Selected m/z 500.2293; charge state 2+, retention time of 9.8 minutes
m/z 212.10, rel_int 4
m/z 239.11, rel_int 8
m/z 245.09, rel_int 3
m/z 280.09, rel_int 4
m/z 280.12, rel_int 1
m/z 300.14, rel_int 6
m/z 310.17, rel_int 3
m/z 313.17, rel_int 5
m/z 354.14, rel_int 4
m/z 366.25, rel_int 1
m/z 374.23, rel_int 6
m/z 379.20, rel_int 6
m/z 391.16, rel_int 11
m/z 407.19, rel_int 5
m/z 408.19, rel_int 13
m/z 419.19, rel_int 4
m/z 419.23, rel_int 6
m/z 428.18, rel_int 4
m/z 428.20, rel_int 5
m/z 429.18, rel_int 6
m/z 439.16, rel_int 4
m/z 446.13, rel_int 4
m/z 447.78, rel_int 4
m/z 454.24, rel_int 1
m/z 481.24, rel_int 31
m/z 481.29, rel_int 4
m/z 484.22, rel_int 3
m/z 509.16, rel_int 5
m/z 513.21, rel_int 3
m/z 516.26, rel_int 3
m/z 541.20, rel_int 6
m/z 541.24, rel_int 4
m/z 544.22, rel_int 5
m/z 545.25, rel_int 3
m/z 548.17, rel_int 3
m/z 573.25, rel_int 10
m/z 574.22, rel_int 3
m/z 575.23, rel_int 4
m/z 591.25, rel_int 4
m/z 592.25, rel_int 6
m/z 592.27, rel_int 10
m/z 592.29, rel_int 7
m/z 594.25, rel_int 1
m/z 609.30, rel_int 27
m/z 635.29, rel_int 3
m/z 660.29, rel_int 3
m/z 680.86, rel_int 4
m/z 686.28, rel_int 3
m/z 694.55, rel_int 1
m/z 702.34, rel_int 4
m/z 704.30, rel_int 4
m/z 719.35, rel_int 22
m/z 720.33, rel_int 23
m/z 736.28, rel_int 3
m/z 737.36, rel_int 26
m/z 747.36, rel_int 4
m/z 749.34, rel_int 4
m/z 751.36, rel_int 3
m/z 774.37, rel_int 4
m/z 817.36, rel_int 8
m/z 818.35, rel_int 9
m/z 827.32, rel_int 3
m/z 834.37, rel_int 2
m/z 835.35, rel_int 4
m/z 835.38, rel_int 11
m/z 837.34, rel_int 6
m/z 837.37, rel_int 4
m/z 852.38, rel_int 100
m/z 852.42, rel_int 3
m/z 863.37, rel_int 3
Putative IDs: {"FDQQGNYK": 0.99}
Modified residues: none
Theoretical neutral mass: 998.4458 Da
Share of listed intensity explained: 47%
Bond coverage: 5 of 7
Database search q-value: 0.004
Protein match: Cytochrome c assembly protein (Fjoh_2951, A5FFP0)
Species: Flavobacterium johnsoniae
Cleavage: one end was not made by the enzyme
Order taken from the database: G5-N6, Y7-K8
Peak labels:
310.17: y2 +YK
481.24: y4 +GN
609.30: y5 +Q
737.36: y6 +Q
852.38: y7 +D
391.16: b3 +FDQ
407.19: y3-NH3
592.27: y5-NH3
720.33: y6-NH3
834.37: y7-H2O
245.09: b2-H2O
835.35: b7-H2O

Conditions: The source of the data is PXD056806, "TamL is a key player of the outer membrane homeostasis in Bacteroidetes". Material from Flavobacterium johnsoniae was analysed. The sample: medium: CYE medium. The digest was prepared with trypsin. Instrument | timsTOF Pro.